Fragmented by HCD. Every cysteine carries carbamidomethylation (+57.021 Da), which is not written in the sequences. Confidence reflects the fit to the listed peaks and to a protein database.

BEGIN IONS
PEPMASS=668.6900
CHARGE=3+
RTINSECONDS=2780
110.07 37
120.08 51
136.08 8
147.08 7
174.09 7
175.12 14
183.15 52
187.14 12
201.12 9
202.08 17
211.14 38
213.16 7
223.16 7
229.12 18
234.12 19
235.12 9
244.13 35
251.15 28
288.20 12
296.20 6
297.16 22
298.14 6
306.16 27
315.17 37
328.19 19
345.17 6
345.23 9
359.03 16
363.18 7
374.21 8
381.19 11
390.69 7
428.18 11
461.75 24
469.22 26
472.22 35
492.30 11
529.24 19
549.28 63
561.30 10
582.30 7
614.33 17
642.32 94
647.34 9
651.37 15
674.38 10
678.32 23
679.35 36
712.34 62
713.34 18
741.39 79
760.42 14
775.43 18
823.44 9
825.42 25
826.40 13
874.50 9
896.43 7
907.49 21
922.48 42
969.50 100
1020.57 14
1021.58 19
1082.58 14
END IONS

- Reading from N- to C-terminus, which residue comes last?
  Glutamine (Q).

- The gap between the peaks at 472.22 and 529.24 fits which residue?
  Here the gap is 57.02, a match for glycine (G) with its residue mass of 57.02.

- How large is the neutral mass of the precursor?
  Computed: 2003.048 Da. Method: (m/z − 1.00728) × 3.

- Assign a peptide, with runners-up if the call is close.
  #1 RAEDGIVLDLPLYPAHPQ, probability 0.99

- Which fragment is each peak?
  110.07 imm(H) | 136.08 imm(Y) | 147.08 y1 | 183.15 int. LP-CO | 201.12 int. LD-CO | 211.14 int. LP | 213.16 int. IV | 229.12 int. LD | 235.12 int. HP | 244.13 y2 | 306.16 int. PAH | 328.19 int. VLD | 363.18 y3-H2O | 374.21 int. PLY | 381.19 y3 | 461.75 y8(2+) | 469.22 int. YPAH | 472.22 b4 | 529.24 b5 | 549.28 y5 | 614.33 a6 | 642.32 b6 | 679.35 int. PLYPAH | 712.34 y6 | 741.39 b7 | 922.48 y8 | 969.50 b9 | 1082.58 b10